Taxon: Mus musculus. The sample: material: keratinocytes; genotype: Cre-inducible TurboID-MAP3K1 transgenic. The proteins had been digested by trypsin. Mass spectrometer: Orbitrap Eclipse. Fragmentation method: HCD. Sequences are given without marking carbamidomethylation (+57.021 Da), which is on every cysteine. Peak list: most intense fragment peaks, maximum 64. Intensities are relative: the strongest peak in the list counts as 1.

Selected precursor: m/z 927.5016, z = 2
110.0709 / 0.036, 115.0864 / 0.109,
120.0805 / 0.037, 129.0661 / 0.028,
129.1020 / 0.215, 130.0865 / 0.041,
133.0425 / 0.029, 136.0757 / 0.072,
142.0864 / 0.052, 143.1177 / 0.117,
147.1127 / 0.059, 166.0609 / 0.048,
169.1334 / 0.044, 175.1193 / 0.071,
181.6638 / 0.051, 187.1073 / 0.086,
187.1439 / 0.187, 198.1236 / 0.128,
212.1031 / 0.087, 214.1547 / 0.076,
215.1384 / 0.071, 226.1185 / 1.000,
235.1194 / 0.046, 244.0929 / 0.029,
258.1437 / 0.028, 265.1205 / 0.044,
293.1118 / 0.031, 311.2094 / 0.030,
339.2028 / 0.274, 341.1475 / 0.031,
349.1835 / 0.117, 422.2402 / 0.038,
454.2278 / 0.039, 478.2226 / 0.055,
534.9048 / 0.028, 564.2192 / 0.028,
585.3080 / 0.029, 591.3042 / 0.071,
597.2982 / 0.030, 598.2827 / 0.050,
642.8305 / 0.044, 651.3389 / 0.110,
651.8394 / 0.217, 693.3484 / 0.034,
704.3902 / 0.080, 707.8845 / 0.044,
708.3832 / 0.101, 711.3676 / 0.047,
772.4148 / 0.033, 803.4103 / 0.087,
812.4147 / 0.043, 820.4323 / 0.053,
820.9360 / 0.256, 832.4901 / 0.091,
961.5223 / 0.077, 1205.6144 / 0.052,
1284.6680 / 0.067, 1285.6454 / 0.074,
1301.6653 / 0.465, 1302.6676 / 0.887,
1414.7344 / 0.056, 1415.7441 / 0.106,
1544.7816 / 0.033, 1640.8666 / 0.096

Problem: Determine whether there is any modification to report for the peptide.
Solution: No modifications to list.

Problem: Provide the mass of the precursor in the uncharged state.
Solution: 1852.989 Da; that is (m/z − 1.00728) times 2.

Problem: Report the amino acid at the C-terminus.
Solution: The residue is arginine (R).

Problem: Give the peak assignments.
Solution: 175.1193 [y1+], 349.1835 [y3+], 478.2226 [y4+], 591.3042 [y5+], 704.3902 [y6+], 832.4901 [y7+], 961.5223 [y8+], 1301.6653 [y11+], 651.3389 [y11++], 1414.7344 [y12+], 707.8845 [y12++], 820.4323 [y14++], 215.1384 [b2+], 1284.6680 [y11-NH3+], 642.8305 [y11-NH3++], 422.2402 [b4-H2O+], 187.1439 [a2+], 339.2028 [internal LPQ], 341.1475 [internal PNE], 454.2278 [internal LPNE], 598.2827 [internal PNEEK], 711.3676 [internal PNEEKL]

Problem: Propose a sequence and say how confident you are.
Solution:
#1 TLPQLPNEEKLLESSR	99%

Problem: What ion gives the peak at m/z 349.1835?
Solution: mz=349.1835; ion=y3+; description=the last 3 residues (SSR), charge 1+

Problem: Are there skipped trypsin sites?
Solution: missed=1; after K10.